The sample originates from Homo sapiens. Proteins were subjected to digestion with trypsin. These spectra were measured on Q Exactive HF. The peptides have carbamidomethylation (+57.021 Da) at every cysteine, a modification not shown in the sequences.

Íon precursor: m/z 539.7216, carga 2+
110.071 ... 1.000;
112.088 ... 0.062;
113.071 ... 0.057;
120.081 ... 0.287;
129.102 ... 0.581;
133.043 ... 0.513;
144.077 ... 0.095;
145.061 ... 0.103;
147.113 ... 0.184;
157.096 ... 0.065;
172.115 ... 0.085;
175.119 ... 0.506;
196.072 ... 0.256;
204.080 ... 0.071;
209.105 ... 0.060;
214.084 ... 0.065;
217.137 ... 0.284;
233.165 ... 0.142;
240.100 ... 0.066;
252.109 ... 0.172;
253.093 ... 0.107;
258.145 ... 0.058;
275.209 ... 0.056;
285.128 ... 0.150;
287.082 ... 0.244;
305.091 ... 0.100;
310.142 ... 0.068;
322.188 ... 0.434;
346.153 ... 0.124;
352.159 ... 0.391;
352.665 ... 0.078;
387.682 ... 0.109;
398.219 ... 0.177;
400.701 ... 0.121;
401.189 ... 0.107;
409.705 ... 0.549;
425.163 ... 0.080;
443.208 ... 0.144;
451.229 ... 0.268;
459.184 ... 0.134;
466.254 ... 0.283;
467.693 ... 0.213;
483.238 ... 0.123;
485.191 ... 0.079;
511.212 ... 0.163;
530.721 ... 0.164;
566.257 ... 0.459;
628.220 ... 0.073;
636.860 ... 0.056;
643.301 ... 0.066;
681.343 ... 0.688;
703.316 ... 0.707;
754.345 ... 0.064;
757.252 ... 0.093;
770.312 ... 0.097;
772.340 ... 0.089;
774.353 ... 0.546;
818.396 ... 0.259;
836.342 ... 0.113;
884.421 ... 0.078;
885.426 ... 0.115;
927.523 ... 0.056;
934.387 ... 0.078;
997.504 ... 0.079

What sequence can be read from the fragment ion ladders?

The precursor sits at m/z 539.7216 with charge 2+, so the neutral mass is 1077.429 Da.

y-ion series, C-terminus onward, starting at 19.018 (water plus a proton):
y1 175.119: +156.101 = R
y2 322.188: +147.069 = F
y3 451.229: +129.041 = E
y4 566.257: +115.028 = D
y5 703.316: +137.059 = H
y6 774.353: +71.037 = A
y7 934.387: +160.034 = C(+57.02)
From the last y ion to the intact peptide (MH+): 144.05 = a gap that fits G + S (order open)

b ions: N-terminus first, starting mass one proton (1.007):
b2 145.061: +144.054 = a gap that fits G + S (order open)
b3 305.091: +160.030 = C(+57.02)
b? 628.220: +323.129 = a gap that fits H + W (order open)
b? 757.252: +129.032 = E
Between the last b ion and the whole peptide (MH+ - H2O): 303.17 = a gap that fits F + R (order open)

Together the steps give [144.054]CAHDEFR, with each open stretch written as its mass.

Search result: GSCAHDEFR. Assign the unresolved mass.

The gap of 144.054 is GS, calculated 144.053.
Whole peptide: calculated 1077.430 Da, measured 1077.429.

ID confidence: 0.99
Fragment annotation: {"110.07": "imm H", "703.32": "y5", "774.35": "y6", "133.04": "imm C(cam)", "175.12": "y1", "566.26": "y4", "322.19": "y2", "352.16": "y5++", "120.08": "imm F", "451.23": "y3", "287.08": "b3-H2O", "467.69": "y7++", "530.72": "parent-H2O++", "511.21": "y8++", "459.18": "y7-NH3++", "387.68": "y6++", "253.09": "int. HD", "145.06": "b2", "305.09": "b3", "757.25": "b7", "934.39": "y7", "628.22": "b6", "112.09": "imm R-NH3", "209.11": "int. AH"}